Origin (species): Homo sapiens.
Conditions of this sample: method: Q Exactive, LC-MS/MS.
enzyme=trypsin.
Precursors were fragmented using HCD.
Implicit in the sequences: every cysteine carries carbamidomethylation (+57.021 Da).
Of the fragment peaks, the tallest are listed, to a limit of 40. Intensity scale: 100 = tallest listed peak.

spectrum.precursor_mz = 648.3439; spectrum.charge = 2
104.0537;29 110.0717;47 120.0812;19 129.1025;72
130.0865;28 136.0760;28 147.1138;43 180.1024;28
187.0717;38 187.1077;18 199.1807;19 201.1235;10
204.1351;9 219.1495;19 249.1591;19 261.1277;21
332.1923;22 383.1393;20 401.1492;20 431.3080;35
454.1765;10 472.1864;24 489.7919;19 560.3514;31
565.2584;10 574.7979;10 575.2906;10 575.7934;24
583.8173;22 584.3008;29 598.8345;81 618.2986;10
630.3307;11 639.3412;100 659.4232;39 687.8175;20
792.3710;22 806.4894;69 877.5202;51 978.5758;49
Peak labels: 639.3412 = parent-H2O++, 129.1025 = y(1)-H2O, 806.4894 = y(6), 877.5202 = y(7), 978.5758 = y(8), 147.1138 = y(1), 659.4232 = y(5), 187.0717 = b(2), 431.3080 = y(3), 560.3514 = y(4), 104.0537 = M immonium, 130.0865 = y(1)-NH3, 472.1864 = b(5)-H2O, 583.8173 = y(10)++, 401.1492 = b(4)-H2O, 120.0812 = F immonium, 489.7919 = y(8)++, 575.2906 = b(10)++
Ranking:
1) EGMTAFVEKRK (prob. 0.99)
Share of listed intensity explained: 59% | Taxon: Homo sapiens | Measured neutral mass: 1294.673 Da | Order taken from the database: K9-R10